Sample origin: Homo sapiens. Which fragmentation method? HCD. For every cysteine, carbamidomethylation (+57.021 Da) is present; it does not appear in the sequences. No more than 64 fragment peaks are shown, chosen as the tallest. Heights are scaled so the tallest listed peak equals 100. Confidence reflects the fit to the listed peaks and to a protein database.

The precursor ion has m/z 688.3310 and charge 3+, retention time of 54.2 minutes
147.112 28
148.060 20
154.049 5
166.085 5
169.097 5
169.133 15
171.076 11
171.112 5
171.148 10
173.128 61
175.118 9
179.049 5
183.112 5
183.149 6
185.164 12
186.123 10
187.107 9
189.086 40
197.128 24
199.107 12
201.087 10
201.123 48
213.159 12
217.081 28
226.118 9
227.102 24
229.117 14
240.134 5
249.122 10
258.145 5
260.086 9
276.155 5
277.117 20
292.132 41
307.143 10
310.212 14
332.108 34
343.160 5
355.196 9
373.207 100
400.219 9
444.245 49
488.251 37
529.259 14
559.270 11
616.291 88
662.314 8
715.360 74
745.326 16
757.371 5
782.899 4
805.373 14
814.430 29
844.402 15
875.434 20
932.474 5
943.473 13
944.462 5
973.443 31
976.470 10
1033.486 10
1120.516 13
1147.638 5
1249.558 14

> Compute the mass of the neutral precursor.
M = (m/z − 1.00728) × 3 = 2061.971 Da.

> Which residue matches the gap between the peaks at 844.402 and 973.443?
The distance between the peaks is 129.041, which fits the residue mass of glutamate (E), 129.043.

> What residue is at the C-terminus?
The residue is lysine (K).

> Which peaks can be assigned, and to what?
373.207 (y3+); 616.291 (y6+); 715.360 (y7+); 444.245 (y4+); 201.123 (int(DL-CO)); 189.086 (a2+); 332.108 (b3+); 973.443 (b9+); 814.430 (y8+); 147.112 (y1+); 217.081 (b2+); 227.102 (int(PE)); 277.117 (int(EF)); 844.402 (b8+); 229.117 (int(DL)); 1249.558 (b11+); 943.473 (y9+); 1120.516 (b10+); 199.107 (int(PE-CO)); 559.270 (y5+); 307.143 (b6-NH3++); 249.122 (int(EF-CO)); 186.123 (int(GK)); 400.219 (int(GKDV)); 355.196 (y3-H2O+); 187.107 (y3++); 169.097 (int(AP)); 343.160 (int(VGDA)); 171.112 (int(LG)); 258.145 (y2-H2O+); 276.155 (y2+)

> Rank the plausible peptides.
SEDLGKDVEFEVVGDAPEK - confident